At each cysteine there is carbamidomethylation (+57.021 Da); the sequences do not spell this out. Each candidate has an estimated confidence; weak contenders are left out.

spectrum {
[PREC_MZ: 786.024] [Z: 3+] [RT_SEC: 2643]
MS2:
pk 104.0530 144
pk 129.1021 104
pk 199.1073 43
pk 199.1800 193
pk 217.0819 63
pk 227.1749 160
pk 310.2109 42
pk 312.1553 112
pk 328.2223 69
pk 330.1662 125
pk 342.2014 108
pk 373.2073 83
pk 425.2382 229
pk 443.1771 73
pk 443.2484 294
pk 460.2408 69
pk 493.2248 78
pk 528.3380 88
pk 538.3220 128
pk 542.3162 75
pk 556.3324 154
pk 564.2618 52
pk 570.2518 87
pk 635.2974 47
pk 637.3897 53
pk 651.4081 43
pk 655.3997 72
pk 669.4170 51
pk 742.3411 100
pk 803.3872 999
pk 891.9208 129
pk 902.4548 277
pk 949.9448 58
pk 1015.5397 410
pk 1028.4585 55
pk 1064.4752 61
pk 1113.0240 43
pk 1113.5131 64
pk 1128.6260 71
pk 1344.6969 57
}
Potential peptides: {"MPTEDPTDEALKEFYESPEK": 0.90}
PTMs: none | Calculated mass: 2355.0464 Da | Matched intensity: 15% | Neutral mass: 2355.050 Da
Identified fragments: 104.0530 -> Imm-M | 129.1021 -> y1-H2O | 373.2073 -> y3 | 460.2408 -> y4 | 742.3411 -> y19^3+ | 891.9208 -> y15^2+ | 1028.4585 -> y8 | 1064.4752 -> y18^2+ | 1113.0240 -> y19^2+
Further peaks fit a co-eluting peptide: LLDTILVPAAASGDSK [z=2] - 227.1749 -> b2 | 342.2014 -> b3 | 443.2484 -> b4 | 493.2248 -> y5 | 556.3324 -> b5 | 564.2618 -> y6 | 635.2974 -> y7 | 669.4170 -> b6 | 803.3872 -> y9 | 902.4548 -> y10 | 1015.5397 -> y11 | 1128.6260 -> y12 | 1344.6969 -> y14

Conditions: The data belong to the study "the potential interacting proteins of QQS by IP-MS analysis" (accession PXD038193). The material is from Arabidopsis thaliana. Conditions of this sample: material: anthers; time: flower stage 12-15; genotype: QQS overexpression (35S:QQS-Flag); extract: anti-FLAG immunoprecipitation. The peptides result from digestion with trypsin. The mass spectrometer used was LTQ, with HCD as the fragmentation method.